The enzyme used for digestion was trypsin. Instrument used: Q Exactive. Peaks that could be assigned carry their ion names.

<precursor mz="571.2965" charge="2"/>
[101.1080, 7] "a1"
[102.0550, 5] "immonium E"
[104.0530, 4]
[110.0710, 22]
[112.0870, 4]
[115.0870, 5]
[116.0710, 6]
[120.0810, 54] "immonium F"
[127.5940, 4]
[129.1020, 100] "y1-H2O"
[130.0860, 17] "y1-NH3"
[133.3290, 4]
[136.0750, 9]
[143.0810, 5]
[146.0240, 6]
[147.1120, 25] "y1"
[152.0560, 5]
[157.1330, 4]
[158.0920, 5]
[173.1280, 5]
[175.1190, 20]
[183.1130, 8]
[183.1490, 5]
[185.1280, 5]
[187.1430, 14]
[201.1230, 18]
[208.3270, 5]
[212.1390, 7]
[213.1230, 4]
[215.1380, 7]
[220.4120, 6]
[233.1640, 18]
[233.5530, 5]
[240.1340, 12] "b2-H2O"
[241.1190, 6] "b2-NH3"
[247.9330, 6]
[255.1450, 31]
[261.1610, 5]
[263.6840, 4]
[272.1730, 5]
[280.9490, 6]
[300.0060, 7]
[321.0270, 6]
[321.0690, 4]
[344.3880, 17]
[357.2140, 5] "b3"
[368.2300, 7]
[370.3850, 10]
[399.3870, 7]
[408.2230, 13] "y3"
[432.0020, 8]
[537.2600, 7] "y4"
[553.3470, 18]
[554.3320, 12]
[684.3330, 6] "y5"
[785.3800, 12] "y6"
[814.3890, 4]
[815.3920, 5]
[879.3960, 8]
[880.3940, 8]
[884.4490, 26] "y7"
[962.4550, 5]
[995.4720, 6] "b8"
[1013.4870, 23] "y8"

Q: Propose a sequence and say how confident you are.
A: KEVTFENFK (confidence 0.99)

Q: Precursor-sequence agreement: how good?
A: theoretical_mz=571.2980; error=-2.7 ppm.